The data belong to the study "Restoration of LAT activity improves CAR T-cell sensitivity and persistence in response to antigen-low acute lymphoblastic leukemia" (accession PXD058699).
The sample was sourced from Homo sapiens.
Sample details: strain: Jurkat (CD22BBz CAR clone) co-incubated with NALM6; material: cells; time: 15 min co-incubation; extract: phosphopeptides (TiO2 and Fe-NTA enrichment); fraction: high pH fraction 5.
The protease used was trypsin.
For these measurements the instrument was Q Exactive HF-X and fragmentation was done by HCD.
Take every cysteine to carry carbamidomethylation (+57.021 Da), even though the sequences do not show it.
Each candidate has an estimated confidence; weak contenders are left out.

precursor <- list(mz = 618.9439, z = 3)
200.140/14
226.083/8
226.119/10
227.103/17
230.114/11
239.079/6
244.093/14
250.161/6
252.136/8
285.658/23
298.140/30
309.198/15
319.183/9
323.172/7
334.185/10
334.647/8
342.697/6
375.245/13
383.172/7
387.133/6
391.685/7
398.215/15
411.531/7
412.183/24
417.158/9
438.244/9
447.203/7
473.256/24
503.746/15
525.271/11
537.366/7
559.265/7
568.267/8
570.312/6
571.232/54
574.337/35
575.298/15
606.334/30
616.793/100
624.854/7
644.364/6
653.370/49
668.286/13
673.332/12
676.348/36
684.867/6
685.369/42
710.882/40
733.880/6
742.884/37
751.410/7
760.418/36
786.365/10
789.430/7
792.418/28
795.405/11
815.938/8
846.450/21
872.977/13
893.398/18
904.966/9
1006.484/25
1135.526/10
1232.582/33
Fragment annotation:
  616.793 y10^2
  676.348 y5
  1232.582 y10
  298.140 b3-98
  1006.484 y8
  412.183 b4-98
  846.450 y7
  309.198 y2
  575.298 y4
  503.746 y8^2
  673.332 y11^2
  525.271 b5-98
  786.365 y13-17^2
  1135.526 y9
  438.244 y3
  568.267 y9^2
  789.430 y6
  559.265 y9-18^2
  387.133 internal PEC
  239.079 a2
Likeliest peptide: S[Phospho]VENLPECGITHEQR[Label:13C(6)], probability 99%
Modifications: phosphorylation on S1 and a heavy SILAC label on R15 | Error: +1.3 ppm | Matched intensity: 36% | Bond coverage: 10 of 14 | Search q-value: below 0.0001 | From protein: Phosphatidylinositol 4-kinase beta (PI4KB, Q9UBF8) | Observed mass: 1853.810 Da | Order taken from the database: S1-N4, Q14-R15